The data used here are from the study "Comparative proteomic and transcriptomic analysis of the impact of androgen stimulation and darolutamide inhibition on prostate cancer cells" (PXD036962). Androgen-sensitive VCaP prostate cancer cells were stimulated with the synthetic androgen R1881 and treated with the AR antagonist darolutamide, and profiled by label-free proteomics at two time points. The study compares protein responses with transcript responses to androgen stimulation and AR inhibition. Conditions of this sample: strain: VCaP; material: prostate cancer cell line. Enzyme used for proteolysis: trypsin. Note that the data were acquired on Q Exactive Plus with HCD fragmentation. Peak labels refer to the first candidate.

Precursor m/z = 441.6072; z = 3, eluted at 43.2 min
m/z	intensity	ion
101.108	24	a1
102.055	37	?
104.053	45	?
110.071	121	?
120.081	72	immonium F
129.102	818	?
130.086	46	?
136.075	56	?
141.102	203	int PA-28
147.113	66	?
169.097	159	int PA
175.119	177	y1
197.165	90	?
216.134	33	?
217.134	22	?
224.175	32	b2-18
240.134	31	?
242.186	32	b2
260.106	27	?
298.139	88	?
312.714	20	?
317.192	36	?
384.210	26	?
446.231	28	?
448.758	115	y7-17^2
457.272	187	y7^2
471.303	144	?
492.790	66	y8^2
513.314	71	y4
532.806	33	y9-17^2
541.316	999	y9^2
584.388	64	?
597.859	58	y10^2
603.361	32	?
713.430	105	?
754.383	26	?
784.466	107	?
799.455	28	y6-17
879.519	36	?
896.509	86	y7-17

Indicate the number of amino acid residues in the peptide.
The peptide is 11 residues long.

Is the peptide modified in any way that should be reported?
No, none to report.

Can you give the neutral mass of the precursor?
1321.800 Da, found by subtracting 1.00728 from the m/z and multiplying the difference by 3.

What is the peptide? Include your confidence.
KIPAPFRPQIR
P(correct): 0.99

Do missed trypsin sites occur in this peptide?
Cleavage was missed after K1, for a total of 1.